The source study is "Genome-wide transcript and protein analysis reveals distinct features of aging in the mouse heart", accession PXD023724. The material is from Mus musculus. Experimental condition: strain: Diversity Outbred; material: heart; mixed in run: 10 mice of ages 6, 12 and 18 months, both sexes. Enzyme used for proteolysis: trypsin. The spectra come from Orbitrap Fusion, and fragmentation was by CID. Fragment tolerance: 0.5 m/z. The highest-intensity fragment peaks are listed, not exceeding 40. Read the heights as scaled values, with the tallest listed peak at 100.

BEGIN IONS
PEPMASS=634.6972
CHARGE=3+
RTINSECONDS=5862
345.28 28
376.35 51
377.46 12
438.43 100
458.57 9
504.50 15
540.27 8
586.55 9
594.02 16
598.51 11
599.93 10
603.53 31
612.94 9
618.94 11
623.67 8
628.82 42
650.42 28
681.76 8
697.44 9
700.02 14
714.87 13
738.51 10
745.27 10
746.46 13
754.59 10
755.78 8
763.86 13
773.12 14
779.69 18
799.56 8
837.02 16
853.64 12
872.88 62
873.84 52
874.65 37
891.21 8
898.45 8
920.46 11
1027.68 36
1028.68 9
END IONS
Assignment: [TMT6plex]-DLQVNVEHLVQK[TMT6plex] and a sodium ion in place of a proton (+21.982 Da), position not fixed by the fragments (probable)
Taxon: Mus musculus
Labelled peaks:
b1	345.28
y1	376.35
y1 M+1	377.46
y2	504.50
b3 or y3-NH3	586.55
b8^2+	594.02
y3	603.53
p-H2O^3+	628.82
b10^2+	700.02
b11^2+	763.86
y11^2+	779.69
b5	799.56
y5	853.64
b6	898.45